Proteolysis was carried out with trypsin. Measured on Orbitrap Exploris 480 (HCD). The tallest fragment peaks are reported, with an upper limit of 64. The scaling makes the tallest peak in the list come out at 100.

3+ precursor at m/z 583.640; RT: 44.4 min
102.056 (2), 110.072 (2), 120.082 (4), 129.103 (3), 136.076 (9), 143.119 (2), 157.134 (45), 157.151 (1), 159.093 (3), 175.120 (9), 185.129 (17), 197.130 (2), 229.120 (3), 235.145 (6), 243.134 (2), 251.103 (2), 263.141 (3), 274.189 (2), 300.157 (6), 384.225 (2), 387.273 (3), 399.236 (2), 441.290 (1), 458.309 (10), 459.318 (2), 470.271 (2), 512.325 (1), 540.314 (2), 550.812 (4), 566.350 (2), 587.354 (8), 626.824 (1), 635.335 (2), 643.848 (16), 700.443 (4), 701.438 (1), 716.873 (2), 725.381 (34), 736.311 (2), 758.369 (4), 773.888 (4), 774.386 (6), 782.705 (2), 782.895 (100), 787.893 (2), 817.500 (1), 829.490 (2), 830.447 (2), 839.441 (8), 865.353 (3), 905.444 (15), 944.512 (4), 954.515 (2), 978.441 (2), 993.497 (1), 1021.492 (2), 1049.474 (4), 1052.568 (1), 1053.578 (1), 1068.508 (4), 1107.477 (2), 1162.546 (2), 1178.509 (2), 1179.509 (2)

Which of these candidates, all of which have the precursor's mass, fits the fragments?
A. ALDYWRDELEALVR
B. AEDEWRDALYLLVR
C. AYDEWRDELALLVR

A, peptide ALDYWRDELEALVR. Matches (b and y ions) = 17 for A, 5 for B and 6 for C.

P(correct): 99%
Identified fragments:
102.056 immonium E
136.076 immonium Y
157.134 a2
159.093 immonium W
175.120 y1
185.129 b2
229.120 internal LD
243.134 internal EL
274.189 y2
300.157 b3
387.273 y3
458.309 y4
550.812 y9++
587.354 y5
635.335 y10-NH3++
643.848 y10++
700.443 y6
716.873 y11-NH3++
725.381 y11++
773.888 y12-H2O++
774.386 y12-NH3++
782.895 y12++
787.893 b13++
829.490 y7
839.441 y13++
944.512 y8
1049.474 b8